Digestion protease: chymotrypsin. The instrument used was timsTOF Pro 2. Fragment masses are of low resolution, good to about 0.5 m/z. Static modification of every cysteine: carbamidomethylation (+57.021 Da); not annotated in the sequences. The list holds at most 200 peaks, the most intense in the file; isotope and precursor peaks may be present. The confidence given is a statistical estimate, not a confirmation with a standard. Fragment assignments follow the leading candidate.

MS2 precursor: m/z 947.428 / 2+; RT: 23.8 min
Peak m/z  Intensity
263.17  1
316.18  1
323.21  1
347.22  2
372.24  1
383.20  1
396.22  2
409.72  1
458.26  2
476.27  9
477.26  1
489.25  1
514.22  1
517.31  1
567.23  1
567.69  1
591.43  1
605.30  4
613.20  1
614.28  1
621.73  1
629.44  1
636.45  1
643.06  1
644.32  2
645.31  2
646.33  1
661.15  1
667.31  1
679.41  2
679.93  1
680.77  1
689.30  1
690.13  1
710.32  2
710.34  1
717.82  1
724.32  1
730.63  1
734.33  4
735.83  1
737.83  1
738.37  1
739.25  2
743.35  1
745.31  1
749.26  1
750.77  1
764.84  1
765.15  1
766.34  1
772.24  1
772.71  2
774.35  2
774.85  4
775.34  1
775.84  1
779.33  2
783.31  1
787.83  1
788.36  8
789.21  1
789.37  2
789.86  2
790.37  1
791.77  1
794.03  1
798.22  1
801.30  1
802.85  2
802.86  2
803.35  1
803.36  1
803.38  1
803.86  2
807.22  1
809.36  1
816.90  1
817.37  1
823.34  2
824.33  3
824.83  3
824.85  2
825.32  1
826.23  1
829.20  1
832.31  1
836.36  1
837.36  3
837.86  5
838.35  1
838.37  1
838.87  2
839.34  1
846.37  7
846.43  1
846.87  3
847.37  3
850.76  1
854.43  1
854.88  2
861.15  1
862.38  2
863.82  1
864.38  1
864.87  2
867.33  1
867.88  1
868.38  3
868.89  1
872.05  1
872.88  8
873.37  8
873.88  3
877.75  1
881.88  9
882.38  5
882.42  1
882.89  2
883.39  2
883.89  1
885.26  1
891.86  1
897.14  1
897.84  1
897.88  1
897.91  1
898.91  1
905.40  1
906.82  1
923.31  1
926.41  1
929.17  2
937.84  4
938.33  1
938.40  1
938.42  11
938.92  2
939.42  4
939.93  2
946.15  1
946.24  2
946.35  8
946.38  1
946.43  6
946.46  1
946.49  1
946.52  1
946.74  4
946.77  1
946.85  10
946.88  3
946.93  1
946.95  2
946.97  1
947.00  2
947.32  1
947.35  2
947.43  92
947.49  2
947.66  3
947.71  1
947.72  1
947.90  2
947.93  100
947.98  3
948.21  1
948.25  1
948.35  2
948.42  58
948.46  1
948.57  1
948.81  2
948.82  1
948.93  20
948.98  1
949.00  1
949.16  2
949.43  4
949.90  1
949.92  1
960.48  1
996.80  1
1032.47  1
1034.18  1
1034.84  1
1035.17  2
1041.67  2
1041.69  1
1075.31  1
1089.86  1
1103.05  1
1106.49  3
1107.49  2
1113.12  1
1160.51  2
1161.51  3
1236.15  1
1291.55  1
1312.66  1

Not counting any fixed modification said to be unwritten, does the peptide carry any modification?
None.

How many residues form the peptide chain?
Peptide length = 18 residues.

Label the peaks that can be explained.
938.42 (p-H2O²⁺), 881.88 (b17²⁺), 476.27 (y5), 788.36 (b8), 846.37 (b16²⁺), 605.30 (y6), 734.33 (y7), 1106.49 (y10), 1160.51 (b11), 644.32 (b6), 347.22 (y4), 1107.49 (y10 iso1), 862.38 (y8), 316.18 (b3), 789.21 (b8 iso1), 477.26 (y5 iso1), 1032.47 (b10), 636.45 (b12-H2O²⁺), 867.33 (b9-H2O)

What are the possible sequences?
VSEGDRGSPFQEEEGSAL
Match confidence: 99%